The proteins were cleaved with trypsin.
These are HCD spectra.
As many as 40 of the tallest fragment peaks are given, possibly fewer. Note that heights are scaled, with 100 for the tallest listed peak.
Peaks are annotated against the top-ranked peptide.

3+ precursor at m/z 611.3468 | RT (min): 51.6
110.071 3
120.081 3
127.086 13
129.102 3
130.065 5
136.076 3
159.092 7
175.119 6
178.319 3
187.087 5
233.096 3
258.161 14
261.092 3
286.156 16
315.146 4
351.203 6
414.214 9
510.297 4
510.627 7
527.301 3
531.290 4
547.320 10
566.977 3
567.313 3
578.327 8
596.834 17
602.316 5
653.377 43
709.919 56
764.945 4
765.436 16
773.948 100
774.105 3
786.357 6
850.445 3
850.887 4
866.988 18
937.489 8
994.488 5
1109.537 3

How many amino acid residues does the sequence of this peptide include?
Residue count: 16.

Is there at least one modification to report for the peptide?
The answer is no.

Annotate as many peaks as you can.
110.071 (imm. H); 159.092 (imm. W); 175.119 (y1); 258.161 (a2); 286.156 (b2); 315.146 (int. WQ); 414.214 (b3); 527.301 (b4); 531.290 (y5); 578.327 (y15(3+)); 596.834 (y11(2+)); 653.377 (y12(2+)); 709.919 (y13(2+)); 764.945 (b14(2+)); 765.436 (y14-NH3(2+)); 773.948 (y14(2+)); 866.988 (y15(2+)); 937.489 (y9)

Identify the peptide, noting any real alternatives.
VWQILVRPTHAGAVER
Certainty: 0.99
Alternatives: none in contention